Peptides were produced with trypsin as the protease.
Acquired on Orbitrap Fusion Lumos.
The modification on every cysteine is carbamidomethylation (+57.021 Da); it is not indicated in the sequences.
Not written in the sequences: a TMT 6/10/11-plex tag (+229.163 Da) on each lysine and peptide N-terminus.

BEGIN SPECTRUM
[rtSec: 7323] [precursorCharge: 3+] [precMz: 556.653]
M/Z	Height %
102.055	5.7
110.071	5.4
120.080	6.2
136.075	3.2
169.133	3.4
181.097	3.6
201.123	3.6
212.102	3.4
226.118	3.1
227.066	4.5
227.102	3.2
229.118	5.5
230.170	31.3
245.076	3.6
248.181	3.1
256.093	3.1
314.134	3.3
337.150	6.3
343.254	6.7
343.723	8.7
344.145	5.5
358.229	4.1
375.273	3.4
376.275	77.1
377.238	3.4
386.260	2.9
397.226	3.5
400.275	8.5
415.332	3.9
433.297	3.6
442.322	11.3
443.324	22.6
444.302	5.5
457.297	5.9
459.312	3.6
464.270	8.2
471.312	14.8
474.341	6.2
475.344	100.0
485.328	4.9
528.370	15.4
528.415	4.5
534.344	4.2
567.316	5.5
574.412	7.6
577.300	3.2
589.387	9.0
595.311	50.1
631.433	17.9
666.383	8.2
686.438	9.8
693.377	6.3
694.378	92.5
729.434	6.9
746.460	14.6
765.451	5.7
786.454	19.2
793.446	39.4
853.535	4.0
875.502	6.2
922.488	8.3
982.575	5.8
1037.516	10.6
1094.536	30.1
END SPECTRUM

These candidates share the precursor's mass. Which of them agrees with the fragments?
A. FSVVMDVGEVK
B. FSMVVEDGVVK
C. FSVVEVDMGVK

The answer is FSMVVEDGVVK, option B. Count the b and y ions that match: 6 for A, 14 for B and 4 for C.

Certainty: firm
Identified fragments: 376.275 = y1 +K, 475.344 = y2 +V, 574.412 = y3 +V, 631.433 = y4 +G, 746.460 = y5 +D, 875.502 = y6 +E, 377.238 = b1 +F, 464.270 = b2 +S, 595.311 = b3 +M, 694.378 = b4 +V, 793.446 = b5 +V, 922.488 = b6 +E, 1037.516 = b7 +D, 1094.536 = b8 +G, 729.434 = y5-NH3, 577.300 = b3-H2O, 567.316 = a3, 666.383 = a4, 765.451 = a5, 201.123 = int(VE-CO), 227.066 = int(ED-H2O), 229.118 = int(VE), 245.076 = int(ED), 344.145 = int(VED), 102.055 = Imm-E, 120.080 = Imm-F, 230.170 = tag ion